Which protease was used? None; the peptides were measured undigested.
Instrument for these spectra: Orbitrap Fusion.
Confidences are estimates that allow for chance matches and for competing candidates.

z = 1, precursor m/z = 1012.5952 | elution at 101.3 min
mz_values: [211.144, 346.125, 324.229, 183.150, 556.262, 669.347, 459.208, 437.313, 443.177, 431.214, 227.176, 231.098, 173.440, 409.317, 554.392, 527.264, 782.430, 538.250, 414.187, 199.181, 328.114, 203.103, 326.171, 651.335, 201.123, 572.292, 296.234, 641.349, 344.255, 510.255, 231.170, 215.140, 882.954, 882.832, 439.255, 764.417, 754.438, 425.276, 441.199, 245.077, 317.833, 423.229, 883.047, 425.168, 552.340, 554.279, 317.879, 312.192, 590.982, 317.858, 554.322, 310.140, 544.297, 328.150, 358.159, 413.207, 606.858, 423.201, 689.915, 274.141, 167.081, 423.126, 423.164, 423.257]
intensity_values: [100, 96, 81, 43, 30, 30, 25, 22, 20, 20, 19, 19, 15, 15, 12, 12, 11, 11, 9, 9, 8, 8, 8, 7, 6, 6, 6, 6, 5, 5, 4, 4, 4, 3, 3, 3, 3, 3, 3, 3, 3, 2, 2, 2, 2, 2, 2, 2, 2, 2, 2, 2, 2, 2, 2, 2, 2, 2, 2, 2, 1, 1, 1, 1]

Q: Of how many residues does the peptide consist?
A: Peptide length = 9 residues.

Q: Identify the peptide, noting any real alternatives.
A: TEDIPIILV, very high, 99%

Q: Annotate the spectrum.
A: 231.17 -> y_2, 344.26 -> y_3, 554.39 -> y_5, 231.10 -> b_2, 346.13 -> b_3, 459.21 -> b_4, 556.26 -> b_5, 669.35 -> b_6, 782.43 -> b_7, 441.20 -> b_4-H2O, 538.25 -> b_5-H2O, 651.34 -> b_6-H2O, 764.42 -> b_7-H2O, 203.10 -> a_2, 431.21 -> a_4, 641.35 -> a_6, 754.44 -> a_7, 324.23 -> int IPI, 326.17 -> int DIP, 358.16 -> int EDI, 437.31 -> int IPII, 439.26 -> int DIPI

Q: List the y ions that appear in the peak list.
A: y2, y3 and y5.

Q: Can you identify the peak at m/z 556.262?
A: The identity of the m/z 556.262 peak is b_5: the first 5 residues (TEDIP), charge 1+.